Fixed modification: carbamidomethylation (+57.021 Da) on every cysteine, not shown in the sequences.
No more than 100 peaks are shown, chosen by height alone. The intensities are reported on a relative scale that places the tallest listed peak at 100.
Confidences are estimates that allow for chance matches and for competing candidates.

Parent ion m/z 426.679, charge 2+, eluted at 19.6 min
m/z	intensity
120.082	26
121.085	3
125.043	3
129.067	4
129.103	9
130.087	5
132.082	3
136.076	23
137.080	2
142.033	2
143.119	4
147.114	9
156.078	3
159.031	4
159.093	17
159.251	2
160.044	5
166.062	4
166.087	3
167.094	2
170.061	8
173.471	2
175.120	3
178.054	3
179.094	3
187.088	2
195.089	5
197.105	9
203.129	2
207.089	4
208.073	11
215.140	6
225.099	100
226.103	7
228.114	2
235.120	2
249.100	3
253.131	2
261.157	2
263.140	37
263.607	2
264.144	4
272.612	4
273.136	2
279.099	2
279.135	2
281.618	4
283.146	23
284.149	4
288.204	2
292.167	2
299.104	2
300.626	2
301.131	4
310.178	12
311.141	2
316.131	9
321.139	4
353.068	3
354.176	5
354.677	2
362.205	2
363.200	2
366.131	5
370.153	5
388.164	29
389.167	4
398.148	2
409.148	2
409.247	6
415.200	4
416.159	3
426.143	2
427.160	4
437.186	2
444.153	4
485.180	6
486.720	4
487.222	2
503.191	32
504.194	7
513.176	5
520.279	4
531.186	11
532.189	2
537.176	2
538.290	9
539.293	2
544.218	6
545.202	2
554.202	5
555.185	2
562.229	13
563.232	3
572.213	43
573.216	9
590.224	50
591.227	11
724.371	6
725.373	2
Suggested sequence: SHYDSPF - 90%
Molecular formula: C39H49N9O13
Matched intensity: 59%
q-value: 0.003
Observed mass: 851.343 Da
Marked peaks: 225.099 is b2, 590.224 is b5, 572.213 is b5-H2O, 263.140 is y2, 503.191 is b4, 388.164 is b3, 120.082 is imm F, 136.076 is imm Y, 562.229 is a5, 591.227 is b5 M+1, 573.216 is b5-H2O M+1, 197.105 is a2, 504.194 is b4 M+1, 226.103 is b2 M+1, 485.180 is b4-H2O, 366.131 is int YDS, 370.153 is b3-H2O, 301.131 is int HY, 264.144 is y2 M+1, 389.167 is b3 M+1, 207.089 is b2-H2O, 416.159 is int HYD, 563.232 is a5 M+1, 121.085 is imm F M+1, 166.087 is y1, 273.136 is int HY-CO, 279.099 is int YD, 137.080 is imm Y M+1

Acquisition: Sample from Candidatus Kuenenia stuttgartensis. Sample details: run type: fraction series; strain: CSTR1; material: cell extract; extract: size exclusion fraction F17 (0.5 mL); fraction: F17. The digest was prepared with trypsin. Fragmentation by HCD; spectra measured on Orbitrap Fusion.